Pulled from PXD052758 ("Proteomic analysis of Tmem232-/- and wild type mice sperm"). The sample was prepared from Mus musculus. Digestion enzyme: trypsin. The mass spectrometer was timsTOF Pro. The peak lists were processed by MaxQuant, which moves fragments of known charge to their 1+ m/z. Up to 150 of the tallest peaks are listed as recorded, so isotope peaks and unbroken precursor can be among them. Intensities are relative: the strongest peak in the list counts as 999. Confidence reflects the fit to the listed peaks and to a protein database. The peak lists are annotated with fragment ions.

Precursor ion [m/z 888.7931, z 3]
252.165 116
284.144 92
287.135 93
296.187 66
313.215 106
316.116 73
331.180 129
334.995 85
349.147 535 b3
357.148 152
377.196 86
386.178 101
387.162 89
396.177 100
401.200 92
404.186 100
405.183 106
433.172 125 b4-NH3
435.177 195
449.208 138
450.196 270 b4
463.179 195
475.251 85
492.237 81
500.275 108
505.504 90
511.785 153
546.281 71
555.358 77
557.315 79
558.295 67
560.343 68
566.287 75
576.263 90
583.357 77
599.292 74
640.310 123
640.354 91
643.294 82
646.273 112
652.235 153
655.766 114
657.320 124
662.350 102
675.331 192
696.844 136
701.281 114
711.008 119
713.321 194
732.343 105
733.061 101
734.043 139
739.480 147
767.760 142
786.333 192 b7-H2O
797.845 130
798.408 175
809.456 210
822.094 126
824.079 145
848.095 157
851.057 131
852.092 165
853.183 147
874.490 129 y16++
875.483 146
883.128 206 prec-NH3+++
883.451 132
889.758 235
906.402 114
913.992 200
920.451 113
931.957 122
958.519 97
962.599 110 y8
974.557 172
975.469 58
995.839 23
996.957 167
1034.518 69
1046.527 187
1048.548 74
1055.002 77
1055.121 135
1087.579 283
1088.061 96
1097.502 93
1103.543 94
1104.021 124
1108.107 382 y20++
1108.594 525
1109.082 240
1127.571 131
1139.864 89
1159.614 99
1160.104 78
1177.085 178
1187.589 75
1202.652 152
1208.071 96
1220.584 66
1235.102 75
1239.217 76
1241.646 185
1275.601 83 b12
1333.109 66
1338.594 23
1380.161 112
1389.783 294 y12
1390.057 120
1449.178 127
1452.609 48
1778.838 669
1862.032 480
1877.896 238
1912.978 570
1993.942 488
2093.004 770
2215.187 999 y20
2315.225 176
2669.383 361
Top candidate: NAYTPQEIMGGIPNSEHLLPELLK [60%]
Neutral mass: 2663.357 Da